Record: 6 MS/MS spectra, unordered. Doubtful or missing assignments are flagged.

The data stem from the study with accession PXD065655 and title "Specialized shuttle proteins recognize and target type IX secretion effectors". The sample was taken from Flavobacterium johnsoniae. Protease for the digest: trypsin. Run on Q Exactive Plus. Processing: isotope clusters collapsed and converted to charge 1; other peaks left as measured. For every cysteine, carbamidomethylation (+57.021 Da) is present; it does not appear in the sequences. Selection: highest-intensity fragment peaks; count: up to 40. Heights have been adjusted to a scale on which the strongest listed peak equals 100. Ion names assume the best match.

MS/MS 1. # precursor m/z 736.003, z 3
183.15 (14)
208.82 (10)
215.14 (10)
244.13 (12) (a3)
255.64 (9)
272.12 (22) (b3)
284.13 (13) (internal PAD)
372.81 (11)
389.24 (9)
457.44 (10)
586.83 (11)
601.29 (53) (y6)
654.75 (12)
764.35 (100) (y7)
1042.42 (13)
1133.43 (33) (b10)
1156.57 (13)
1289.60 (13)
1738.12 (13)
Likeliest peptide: DGVLDKDDDCPLVYGPADNK (60%)

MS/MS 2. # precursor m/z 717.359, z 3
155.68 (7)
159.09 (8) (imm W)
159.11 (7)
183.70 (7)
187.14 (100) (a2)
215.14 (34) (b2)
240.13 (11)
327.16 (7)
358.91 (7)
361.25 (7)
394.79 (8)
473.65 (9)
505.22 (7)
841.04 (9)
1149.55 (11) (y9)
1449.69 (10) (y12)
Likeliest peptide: TITISNASNVDWEDITKDK (60%)

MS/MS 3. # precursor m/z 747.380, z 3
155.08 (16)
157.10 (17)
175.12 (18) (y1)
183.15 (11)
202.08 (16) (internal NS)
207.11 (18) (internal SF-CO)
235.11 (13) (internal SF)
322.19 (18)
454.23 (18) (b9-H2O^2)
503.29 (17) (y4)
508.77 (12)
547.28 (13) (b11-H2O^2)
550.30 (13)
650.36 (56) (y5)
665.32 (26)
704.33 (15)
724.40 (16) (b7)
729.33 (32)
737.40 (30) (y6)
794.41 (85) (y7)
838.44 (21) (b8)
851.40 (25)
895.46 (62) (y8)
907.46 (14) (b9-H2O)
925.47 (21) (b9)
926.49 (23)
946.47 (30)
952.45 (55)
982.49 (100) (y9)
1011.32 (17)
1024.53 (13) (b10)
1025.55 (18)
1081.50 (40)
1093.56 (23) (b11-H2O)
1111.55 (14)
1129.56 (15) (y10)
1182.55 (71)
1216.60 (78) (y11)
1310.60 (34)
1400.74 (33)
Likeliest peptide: KPLDQAANSVSFSTGSFNTLR (99%)

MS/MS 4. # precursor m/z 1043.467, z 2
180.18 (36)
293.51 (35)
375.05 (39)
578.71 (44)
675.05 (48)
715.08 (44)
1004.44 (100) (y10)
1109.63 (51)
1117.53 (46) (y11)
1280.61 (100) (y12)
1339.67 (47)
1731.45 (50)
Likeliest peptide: NDNDYALYLGDTGPDSVEK (60%)

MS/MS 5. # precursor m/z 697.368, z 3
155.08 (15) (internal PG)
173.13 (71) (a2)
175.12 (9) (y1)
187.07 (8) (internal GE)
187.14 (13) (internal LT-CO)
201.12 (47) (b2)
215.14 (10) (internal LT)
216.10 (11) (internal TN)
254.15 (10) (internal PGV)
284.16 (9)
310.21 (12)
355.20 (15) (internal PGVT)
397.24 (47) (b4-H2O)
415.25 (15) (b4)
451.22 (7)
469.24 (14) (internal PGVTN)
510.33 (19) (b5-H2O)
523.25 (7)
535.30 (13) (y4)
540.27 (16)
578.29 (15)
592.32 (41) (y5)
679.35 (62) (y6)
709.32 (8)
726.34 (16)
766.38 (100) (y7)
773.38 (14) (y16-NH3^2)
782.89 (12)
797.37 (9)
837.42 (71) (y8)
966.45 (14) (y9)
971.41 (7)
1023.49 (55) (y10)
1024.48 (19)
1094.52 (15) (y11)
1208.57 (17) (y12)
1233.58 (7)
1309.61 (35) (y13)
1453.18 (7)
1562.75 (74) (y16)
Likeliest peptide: SILTLPGVTNAGEASSGFNVR (99%)

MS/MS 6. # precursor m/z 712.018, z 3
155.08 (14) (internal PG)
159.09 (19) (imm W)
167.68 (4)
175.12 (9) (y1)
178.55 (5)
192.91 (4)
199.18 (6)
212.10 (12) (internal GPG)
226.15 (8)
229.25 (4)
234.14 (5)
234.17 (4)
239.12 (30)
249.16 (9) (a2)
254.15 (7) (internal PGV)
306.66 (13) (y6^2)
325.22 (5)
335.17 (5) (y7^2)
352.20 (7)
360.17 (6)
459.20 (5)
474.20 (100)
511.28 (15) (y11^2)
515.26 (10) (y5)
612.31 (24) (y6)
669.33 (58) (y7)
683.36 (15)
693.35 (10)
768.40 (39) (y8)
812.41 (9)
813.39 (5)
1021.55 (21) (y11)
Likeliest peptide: YIQQGYSSWPGVVGPGPADR (90%)